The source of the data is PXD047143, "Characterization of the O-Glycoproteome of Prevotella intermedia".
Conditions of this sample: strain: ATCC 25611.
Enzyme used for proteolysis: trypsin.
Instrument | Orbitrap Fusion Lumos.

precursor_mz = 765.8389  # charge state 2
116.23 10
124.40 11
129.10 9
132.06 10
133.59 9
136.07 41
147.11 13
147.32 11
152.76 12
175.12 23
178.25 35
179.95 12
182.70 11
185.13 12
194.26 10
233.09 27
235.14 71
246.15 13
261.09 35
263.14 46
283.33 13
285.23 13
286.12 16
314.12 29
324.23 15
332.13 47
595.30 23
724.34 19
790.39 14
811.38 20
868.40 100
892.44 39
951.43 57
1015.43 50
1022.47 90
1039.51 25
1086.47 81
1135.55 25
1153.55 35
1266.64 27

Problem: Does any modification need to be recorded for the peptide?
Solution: Yes. What should be reported: oxidation on M6.

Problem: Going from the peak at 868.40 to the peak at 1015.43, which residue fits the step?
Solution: Spacing 147.03 -> methionine (M) with oxidation, residue mass 147.04.

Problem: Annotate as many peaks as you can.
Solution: 175.12 is y1, 185.13 is int. AL, 233.09 is a2, 246.15 is y2, 261.09 is b2, 314.12 is b3-H2O, 332.13 is b3, 595.30 is y5, 724.34 is y6, 811.38 is y7, 868.40 is y8, 951.43 is y9-CH4SO, 1015.43 is y9, 1022.47 is y10-CH4SO, 1086.47 is y10, 1135.55 is y11-CH4SO

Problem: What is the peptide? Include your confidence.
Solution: EMALAM(+15.99)GSEMAFAR (prob. 0.99)

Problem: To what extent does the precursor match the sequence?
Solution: The calculated value is m/z 765.8411, and the resulting error is -2.9 ppm.

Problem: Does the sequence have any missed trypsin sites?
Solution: Missed sites: 0.

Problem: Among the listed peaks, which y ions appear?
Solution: y1, y2, y5, y6, y7, y8, y9 and y10.